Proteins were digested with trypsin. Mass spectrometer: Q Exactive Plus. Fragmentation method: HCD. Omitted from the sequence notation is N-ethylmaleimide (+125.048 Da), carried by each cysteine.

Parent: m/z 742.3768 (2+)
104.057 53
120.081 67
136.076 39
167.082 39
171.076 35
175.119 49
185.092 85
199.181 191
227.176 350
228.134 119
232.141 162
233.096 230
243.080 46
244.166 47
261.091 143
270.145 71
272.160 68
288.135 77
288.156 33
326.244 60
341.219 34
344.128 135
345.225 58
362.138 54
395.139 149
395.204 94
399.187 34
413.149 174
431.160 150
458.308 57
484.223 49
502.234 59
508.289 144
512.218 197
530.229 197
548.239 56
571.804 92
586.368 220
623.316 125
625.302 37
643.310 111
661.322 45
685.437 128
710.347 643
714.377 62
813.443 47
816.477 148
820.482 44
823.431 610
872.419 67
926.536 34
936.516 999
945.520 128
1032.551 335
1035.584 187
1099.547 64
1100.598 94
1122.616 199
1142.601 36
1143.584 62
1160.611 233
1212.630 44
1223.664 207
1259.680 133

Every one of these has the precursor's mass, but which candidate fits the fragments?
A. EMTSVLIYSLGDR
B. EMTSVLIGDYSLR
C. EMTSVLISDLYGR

Answer: C
Matched b and y ions per candidate: 11 for A, 11 for B and 15 for C.

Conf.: 99%
Fragment matches:
y1 175.119
y2 232.141
y3 395.204
y4 508.289
y5 623.316
y6 710.347
y7 823.431
y8 936.516
y9 1035.584
y10 1122.616
y11 1223.664
b2 261.091
b3 362.138
b5 548.239
b6 661.322
b2-H2O 243.080
b3-H2O 344.128
b4-H2O 431.160
b5-H2O 530.229
b6-H2O 643.310
a2 233.096
internal LI-CO 199.181
internal LI 227.176
internal TSV-H2O 270.145
internal TSV 288.156
internal VLI 326.244
imm Y 136.076
Likely also present: SAIINISCALEPK, charge 2, m/z 742.40; its peaks: y2 244.166, b3 272.160, y7 872.419, y9 1099.547, y10 1212.630